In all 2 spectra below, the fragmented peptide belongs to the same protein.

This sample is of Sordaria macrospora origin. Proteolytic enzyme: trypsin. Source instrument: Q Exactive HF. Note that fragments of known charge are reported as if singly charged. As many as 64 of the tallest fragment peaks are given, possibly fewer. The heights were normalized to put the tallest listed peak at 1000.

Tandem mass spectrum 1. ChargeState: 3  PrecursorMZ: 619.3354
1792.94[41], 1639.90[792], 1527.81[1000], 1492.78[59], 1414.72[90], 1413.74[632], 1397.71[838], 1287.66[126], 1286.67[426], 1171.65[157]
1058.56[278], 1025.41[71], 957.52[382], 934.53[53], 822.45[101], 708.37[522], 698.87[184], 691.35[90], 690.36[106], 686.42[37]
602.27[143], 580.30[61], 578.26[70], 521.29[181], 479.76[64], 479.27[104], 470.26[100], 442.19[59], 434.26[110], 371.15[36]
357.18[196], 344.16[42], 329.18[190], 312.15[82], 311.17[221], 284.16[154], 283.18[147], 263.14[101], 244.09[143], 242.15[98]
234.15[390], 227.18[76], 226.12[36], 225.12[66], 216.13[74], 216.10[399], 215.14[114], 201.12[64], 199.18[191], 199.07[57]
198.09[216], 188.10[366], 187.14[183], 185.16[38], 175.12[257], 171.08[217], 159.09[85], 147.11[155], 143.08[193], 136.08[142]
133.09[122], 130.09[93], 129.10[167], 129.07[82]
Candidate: NTLIQDLTHIWSSISK
Estimated confidence: 0.99
Fragment matches: 129.10 is y1-H2O; 130.09 is y1-NH3; 147.11 is y1; 159.09 is immonium W; 187.14 is int TL-CO; 188.10 is a2; 198.09 is b2-H2O; 199.07 is b2-NH3; 199.18 is int LI-CO; 201.12 is int SI; 215.14 is int TL; 216.10 is b2; 216.13 is y2-H2O; 227.18 is int LI; 234.15 is y2; 242.15 is int IQ; 244.09 is int QD; 311.17 is b3-H2O; 312.15 is b3-NH3; 329.18 is b3; 357.18 is int IQD; 434.26 is y4; 470.26 is y8-H2O 2+; 521.29 is y5; 698.87 is y12-H2O 2+; 957.52 is y8; 1058.56 is y9; 1171.65 is y10; 1286.67 is y11; 1397.71 is y12-NH3; 1414.72 is y12; 1527.81 is y13

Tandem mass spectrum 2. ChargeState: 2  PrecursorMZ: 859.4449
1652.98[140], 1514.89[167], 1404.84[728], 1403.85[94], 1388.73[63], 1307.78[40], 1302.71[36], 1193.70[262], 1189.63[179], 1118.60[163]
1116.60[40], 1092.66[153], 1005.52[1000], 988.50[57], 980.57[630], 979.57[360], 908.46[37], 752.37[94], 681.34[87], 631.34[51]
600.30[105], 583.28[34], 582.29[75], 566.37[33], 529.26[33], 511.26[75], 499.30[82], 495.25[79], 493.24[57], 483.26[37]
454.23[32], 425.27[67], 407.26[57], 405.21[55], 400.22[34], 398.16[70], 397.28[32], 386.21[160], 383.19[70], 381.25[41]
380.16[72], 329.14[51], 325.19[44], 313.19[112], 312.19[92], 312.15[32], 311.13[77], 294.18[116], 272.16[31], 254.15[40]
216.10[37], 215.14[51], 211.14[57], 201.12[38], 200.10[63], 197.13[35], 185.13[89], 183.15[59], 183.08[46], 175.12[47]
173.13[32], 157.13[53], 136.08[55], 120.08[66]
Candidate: EAQSLAIPGVAWSNFK
Estimated confidence: 0.99
Fragment matches: 120.08 is immonium F; 183.08 is b2-H2O; 254.15 is int PGV; 272.16 is int SLA; 294.18 is y2; 311.13 is b3-H2O; 325.19 is int PGVA; 329.14 is b3; 398.16 is b4-H2O; 400.22 is int AQSL; 495.25 is y4; 511.26 is b5-H2O; 529.26 is b5; 582.29 is b6-H2O; 583.28 is b6-NH3; 600.30 is b6; 681.34 is y5; 752.37 is y6; 908.46 is y8; 988.50 is y9-NH3; 1005.52 is y9; 1118.60 is y10; 1189.63 is y11; 1302.71 is y12

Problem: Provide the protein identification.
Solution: GB1/RHD3-type G domain-containing protein (SEY1, A0A8S8ZF01).

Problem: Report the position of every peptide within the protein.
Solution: NTLIQDLTHIWSSISK (206-221), EAQSLAIPGVAWSNFK (463-478).

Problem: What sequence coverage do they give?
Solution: 32 out of 861 residues (4%).